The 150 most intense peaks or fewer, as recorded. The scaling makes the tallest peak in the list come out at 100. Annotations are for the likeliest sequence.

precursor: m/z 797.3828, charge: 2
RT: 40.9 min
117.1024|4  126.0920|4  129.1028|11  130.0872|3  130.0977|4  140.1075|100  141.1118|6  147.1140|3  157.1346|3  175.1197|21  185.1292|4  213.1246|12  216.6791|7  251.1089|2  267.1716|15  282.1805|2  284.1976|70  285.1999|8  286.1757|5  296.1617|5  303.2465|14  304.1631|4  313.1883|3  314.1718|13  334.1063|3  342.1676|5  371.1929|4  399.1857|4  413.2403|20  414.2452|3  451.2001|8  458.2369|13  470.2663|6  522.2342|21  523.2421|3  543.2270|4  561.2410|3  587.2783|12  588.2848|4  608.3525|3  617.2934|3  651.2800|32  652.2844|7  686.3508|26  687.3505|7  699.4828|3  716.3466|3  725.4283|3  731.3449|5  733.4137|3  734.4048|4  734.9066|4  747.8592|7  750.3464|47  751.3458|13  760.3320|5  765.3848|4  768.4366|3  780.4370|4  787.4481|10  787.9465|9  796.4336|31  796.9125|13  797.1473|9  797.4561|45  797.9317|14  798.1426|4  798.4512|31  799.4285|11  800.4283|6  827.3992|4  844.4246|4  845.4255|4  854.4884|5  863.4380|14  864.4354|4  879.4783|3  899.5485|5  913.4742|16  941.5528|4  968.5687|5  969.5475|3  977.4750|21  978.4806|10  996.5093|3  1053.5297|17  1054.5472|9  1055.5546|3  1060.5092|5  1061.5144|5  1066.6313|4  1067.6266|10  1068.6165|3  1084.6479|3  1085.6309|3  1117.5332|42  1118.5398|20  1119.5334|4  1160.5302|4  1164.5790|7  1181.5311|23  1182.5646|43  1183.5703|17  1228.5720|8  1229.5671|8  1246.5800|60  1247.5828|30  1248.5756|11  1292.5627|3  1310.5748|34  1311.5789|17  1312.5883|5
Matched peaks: 175.12 y1, 304.16 y2, 451.20 y3, 522.23 y4, 651.28 y5, 750.35 y6, 863.44 y7, 977.48 y8, 747.86 y12++, 617.29 b5, 731.34 b6, 844.42 b7, 458.24 y4-CH4SO, 587.28 y5-CH4SO, 686.35 y6-CH4SO, 845.43 y7-H2O, 913.47 y8-CH4SO, 282.18 b2-H2O, 827.40 b7-NH3, 1054.55 b9-H2O, 765.38 prec-CH4SO++, 413.24 IVEA internal, 414.25 IVEA internal 13C, 523.24 y4 13C, 588.28 y5-CH4SO 13C, 652.28 y5 13C, 687.35 y6-CH4SO 13C, 751.35 y6 13C, 864.44 y7 13C, 978.48 y8 13C, 1055.55 b9-H2O 13C
Interpretation: VK[Lactyl]EGMNIVEAM[Oxidation]ER, fair
Measured neutral mass: 1592.751 Da

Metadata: Sample source (organism): Homo sapiens. Protein cleavage by trypsin. Spectra from Q Exactive HF, fragmentation method HCD.